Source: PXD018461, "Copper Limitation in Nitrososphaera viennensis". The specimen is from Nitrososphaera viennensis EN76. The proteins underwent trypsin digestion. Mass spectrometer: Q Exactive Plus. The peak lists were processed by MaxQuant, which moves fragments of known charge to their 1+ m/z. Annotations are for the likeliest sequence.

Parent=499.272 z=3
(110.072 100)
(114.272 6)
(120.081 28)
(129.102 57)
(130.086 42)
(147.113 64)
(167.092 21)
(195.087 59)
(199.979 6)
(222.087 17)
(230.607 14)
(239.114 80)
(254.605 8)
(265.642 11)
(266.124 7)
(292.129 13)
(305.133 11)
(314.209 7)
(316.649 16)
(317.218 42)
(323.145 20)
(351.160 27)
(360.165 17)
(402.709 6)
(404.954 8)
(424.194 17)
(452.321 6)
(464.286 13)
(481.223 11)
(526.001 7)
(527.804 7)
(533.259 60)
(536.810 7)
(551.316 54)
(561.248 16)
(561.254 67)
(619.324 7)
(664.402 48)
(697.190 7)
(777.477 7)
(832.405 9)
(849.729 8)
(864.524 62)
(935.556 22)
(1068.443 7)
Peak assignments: y1 +K 147.11; y3 +GL 317.22; y4 +F 464.29; y5 +S 551.32; y6 +I 664.40; y8 +SI 864.52; y9 +A 935.56; y10++ +H 536.81; b2 +TH 239.11; b4 +GQ 424.19; b5 +H 561.25; b6++ +A 316.65; b7++ +S 360.17; b8 +I 832.41; y1-H2O 129.10; y1-NH3 130.09; y10-H2O++ 527.80; b7-H2O++ 351.16; a5 533.26; int HG-CO 167.09; int HG 195.09; int QH 266.12; int SFG 292.13; int SII 314.21; int HGQ 323.15; immonium H 110.07; immonium F 120.08
Top candidate: THGQHASIISFGLK (0.99)
Chemical formula: C67H106N20O19
Calculated monoisotopic mass: 1494.7943 Da
Matched intensity: 85%
Protein match: Adenylosuccinate lyase (purB, A0A060HRD3)
Residues: 166-179
Order not fixed by the main ion series: T1-H2, G3-Q4, G12-L13